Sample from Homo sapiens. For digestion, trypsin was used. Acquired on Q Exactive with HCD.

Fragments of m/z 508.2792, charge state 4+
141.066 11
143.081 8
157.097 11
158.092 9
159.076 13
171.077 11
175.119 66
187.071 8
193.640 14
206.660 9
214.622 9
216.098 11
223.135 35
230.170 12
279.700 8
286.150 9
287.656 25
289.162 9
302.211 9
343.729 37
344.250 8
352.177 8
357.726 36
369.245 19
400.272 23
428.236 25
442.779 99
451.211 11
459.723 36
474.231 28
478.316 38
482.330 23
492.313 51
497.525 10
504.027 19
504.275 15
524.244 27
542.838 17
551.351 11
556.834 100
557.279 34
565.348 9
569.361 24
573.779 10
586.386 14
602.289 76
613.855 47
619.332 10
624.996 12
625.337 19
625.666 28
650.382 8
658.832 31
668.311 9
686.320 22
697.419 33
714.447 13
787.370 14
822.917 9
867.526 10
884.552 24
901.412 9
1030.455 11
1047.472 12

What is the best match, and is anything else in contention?
(+229.16)-RLSQIGVENTEENRR - high

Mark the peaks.
b8^2 (556.834) | b6^2 (442.779) | y10^2 (602.289) | y1 (175.119) | b7^2 (492.313) | b9^2 (613.855) | b4^2 (357.726) | y7^2 (459.723) | y3^2 (223.135) | y4-17 (557.279) | b4-17 (697.419) | y11^2 (658.832) | y8^2 (524.244) | y3-17 (428.236) | y4^2 (287.656) | b3-17 (569.361) | b6 (884.552) | b2-17 (482.330) | y5-17 (686.320) | precursor-17^4 (504.027) | precursor-17^4 M+1 (504.275) | y6-17 (787.370) | b1^2 (193.640) | b3 (586.386) | b4 (714.447) | tag ion (230.170) | y8 (1047.472) | internal GV (157.097) | internal SQ (216.098) | y8-17 (1030.455) | y7-17^2 (451.211) | y9^2 (573.779) | b6-17 (867.526) | b14^3 (619.332) | y14^2 (822.917) | y3-17^2 (214.622) | y1-17 (158.092) | y7-17 (901.412) | y5^2 (352.177)

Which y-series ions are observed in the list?
y1, y3, y4, y5, y7, y8, y9, y10, y11 and y14.

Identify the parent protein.
Fructose-bisphosphate aldolase C (ALDOC, P09972), residues 43 to 57.